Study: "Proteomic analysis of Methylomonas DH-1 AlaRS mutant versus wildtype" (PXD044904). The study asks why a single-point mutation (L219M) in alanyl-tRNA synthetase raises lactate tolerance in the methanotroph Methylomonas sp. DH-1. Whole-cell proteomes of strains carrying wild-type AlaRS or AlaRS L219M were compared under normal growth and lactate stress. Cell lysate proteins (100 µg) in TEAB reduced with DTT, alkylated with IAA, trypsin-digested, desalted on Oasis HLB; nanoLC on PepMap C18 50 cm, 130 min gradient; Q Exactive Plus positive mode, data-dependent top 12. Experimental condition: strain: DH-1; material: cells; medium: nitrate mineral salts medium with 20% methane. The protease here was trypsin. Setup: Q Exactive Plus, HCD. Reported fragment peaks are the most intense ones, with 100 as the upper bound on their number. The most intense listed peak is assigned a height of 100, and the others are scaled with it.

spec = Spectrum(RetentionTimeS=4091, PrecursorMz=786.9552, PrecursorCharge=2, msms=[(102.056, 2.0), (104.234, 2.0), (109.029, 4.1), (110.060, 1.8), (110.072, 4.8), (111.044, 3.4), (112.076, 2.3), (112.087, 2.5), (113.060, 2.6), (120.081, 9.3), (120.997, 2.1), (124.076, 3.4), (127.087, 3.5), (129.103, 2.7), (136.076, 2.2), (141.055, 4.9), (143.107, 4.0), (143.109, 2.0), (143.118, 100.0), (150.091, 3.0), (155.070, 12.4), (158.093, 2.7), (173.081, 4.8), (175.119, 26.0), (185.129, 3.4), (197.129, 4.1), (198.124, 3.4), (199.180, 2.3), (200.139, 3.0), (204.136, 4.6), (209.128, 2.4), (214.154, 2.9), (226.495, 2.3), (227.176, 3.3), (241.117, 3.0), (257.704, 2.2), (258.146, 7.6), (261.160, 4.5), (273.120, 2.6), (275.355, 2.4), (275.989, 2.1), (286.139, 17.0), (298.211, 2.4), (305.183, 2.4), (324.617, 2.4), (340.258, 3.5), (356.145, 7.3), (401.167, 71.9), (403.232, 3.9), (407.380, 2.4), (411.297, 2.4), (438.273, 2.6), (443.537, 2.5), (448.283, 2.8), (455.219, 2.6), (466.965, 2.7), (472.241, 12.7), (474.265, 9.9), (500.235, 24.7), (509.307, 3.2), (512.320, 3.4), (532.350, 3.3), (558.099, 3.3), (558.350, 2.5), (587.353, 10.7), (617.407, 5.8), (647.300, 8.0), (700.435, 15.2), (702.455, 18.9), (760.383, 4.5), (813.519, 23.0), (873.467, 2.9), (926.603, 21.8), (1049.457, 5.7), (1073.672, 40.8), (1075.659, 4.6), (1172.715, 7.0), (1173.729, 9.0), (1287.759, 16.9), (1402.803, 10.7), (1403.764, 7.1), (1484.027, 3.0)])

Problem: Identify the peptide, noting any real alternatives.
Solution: (+57.02)-IDDVFIILLALDR (prob. 90%)

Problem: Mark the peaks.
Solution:
imm. R-NH3 112.087
imm. F 120.081
a1 143.118
y1-NH3 158.093
y1 175.119
internal LA 185.129
internal II-CO 199.180
internal II 227.176
a2 258.146
internal FI 261.160
y2-NH3 273.120
b2 286.139
internal LLA 298.211
internal IIL 340.258
b3 401.167
y3 403.232
internal ILLA 411.297
a4 472.241
y4 474.265
b4 500.235
y5 587.353
b5 647.300
y6 700.435
b6 760.383
y7 813.519
b7 873.467
y8 926.603
y9 1073.672
y11 1287.759
y12 1402.803

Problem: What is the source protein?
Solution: Chemotaxis protein CheW (A1507_10010, A0A177NJK4, Methylomonas koyamae), residues 145 to 157; number of other genes with the same peptide: 1.

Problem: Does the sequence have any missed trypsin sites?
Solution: No.

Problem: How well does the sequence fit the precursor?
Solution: Calculation gives m/z 786.9534, hence an error of +2.3 ppm.

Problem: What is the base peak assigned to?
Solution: At m/z 143.118 the ion is a1, which denotes the first residue (I), charge 1+, minus CO.